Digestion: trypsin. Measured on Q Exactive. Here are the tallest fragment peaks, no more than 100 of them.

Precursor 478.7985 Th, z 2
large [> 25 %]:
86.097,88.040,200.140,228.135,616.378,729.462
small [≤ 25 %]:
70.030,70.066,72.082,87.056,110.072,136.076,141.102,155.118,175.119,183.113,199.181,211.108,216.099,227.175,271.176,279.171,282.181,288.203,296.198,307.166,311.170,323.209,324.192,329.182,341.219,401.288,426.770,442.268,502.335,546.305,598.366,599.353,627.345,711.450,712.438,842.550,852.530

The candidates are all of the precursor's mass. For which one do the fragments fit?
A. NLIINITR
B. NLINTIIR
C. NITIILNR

B fits best. Ion matches (b and y): 6 for A, 9 for B and 6 for C.

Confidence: very high
What each peak is: 86.097 [immonium L/I] | 87.056 [a1] | 175.119 [y1] | 199.181 [int LI-CO] | 200.140 [a2] | 211.108 [b2-NH3] | 216.099 [int NT] | 227.175 [int LI] | 228.135 [b2] | 271.176 [y2-NH3] | 288.203 [y2] | 311.170 [int INT-H2O] | 323.209 [b3-H2O] | 324.192 [b3-NH3] | 329.182 [int INT] | 341.219 [b3] | 401.288 [y3] | 442.268 [int LINT] | 502.335 [y4] | 598.366 [y5-H2O] | 599.353 [y5-NH3] | 616.378 [y5] | 711.450 [y6-H2O] | 712.438 [y6-NH3] | 729.462 [y6] | 842.550 [y7]